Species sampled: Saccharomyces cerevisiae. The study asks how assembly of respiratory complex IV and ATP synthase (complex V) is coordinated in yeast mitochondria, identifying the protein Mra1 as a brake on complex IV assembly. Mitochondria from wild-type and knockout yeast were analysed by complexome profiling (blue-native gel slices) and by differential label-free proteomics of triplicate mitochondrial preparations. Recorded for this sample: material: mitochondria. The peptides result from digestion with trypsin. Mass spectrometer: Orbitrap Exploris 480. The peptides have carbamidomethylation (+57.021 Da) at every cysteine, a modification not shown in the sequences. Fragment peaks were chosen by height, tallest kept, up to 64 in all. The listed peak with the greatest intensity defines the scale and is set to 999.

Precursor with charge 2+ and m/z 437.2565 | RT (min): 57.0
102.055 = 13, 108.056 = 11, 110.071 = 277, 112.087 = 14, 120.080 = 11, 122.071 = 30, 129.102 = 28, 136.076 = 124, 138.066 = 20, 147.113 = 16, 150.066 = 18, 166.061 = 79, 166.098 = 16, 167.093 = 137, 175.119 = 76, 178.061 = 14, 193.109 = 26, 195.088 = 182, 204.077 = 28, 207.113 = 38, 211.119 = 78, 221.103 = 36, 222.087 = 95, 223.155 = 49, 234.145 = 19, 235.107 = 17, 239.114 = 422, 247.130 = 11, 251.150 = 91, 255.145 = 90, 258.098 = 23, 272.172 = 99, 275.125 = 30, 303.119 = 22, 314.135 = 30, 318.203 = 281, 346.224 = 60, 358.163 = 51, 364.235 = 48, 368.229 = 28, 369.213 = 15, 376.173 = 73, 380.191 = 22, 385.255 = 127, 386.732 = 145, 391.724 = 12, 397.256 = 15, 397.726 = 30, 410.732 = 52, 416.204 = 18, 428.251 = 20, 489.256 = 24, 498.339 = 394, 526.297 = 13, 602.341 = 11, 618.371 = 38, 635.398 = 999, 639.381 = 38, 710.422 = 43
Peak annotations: [(175.119, "y_1 +R"), (272.172, "y_2 +P"), (385.255, "y_3 +L"), (498.339, "y_4 +L"), (635.398, "y_5 +H"), (318.203, "y_5^2"), (386.732, "y_6^2 +H"), (239.114, "b_2 +TH"), (376.173, "b_3 +H"), (489.256, "b_4 +L"), (602.341, "b_5 +L"), (255.145, "y_2-NH3"), (368.229, "y_3-NH3"), (618.371, "y_5-NH3"), (221.103, "b_2-H2O"), (358.163, "b_3-H2O"), (211.119, "a_2"), (428.251, "parent-H2O^2"), (223.155, "internal HL-CO"), (247.130, "internal HH-CO"), (251.150, "internal HL"), (275.125, "internal HH"), (364.235, "internal HLL"), (110.071, "imm. H"), (112.087, "imm. R-NH3")]
Candidate peptides:
- THHLLPR [99%]
Modifications: none; Calculated monoisotopic mass: 872.4981 Da; Precursor error: +0.4 ppm; Matched intensity: 73%; Backbone bonds with an ion: 6 of 6; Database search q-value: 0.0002; Protein: Cytochrome b-c1 complex subunit 7, mitochondrial (QCR7, P00128); Species: Saccharomyces cerevisiae; Precursor neutral mass: 872.498 Da